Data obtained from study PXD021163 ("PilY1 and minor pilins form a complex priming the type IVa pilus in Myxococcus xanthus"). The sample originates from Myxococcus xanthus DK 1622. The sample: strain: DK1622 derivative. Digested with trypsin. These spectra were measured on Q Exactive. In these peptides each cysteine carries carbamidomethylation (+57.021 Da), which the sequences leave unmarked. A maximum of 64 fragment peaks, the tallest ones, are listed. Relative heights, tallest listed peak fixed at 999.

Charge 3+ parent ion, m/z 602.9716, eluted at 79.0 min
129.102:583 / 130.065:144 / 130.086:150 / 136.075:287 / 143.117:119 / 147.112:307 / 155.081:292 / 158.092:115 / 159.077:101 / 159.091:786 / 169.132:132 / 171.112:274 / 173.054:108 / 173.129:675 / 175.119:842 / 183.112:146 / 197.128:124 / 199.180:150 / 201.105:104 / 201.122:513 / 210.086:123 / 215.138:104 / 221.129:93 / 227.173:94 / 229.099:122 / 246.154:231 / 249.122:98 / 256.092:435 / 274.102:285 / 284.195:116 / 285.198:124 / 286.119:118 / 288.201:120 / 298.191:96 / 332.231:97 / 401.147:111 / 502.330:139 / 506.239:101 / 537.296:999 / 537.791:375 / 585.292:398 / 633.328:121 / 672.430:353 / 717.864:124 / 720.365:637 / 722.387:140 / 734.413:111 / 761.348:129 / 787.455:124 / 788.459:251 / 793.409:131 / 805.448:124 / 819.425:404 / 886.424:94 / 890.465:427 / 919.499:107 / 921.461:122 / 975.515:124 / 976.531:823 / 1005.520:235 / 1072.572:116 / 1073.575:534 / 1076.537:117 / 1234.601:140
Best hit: DGTVSLGTWAVSWDGKK
Certainty: firm, 99%
Other possibilities: none found
Chemical formula: C81H123N21O26; Precursor mass error: -1.0 ppm; Share of listed intensity explained: 30%; Backbone bonds with an ion: 11 of 16; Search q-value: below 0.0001
Assignments: {"129.102": "y1-H2O+", "130.086": "y1-NH3+", "147.112": "y1+", "159.091": "W immonium", "173.054": "b2+", "256.092": "b3-H2O+", "274.102": "b3+", "332.231": "y3+", "633.328": "y5+", "717.864": "y13++", "720.365": "y6+", "819.425": "y7+", "890.465": "y8+", "1076.537": "y9+", "1234.601": "y11+"}